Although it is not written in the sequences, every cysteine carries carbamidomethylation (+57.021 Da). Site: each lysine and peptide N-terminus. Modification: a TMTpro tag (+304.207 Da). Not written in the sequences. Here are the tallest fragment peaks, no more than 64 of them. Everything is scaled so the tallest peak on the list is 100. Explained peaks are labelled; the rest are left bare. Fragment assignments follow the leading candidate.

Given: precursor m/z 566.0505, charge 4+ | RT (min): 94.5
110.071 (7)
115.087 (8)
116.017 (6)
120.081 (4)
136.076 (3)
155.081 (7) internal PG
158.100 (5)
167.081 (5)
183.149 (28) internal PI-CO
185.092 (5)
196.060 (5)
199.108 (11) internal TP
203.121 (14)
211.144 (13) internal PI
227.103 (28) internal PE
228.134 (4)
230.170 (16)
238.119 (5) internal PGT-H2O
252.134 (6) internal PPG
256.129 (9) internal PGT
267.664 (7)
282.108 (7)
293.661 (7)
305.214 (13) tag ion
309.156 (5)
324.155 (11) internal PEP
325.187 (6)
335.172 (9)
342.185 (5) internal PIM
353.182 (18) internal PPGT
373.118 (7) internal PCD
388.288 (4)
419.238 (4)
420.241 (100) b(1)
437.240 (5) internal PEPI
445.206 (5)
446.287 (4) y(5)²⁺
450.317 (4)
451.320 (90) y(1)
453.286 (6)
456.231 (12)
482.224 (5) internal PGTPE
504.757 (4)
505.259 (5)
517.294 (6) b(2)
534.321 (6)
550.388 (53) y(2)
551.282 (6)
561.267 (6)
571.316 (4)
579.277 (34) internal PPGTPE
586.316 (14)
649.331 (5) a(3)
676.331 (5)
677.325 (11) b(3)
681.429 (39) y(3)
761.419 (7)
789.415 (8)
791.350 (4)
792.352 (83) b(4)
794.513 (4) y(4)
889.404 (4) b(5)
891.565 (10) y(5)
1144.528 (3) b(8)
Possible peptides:
1) DPCDPPGTPEPIMVK (99%)
Mods: only the fixed ones; Error: +0.0 ppm; Bond coverage: 11 of 14; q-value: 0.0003; Protein match: Titin (TTN, Q8WZ42); Residues: 24446-24460; Species: Homo sapiens; Precursor neutral mass: 2260.173 Da; Order taken from the database: P6-T8, P9-E10

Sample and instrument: The sample material stems from Homo sapiens. Peptides were generated by digestion with trypsin. These are HCD spectra acquired on Orbitrap Exploris 480.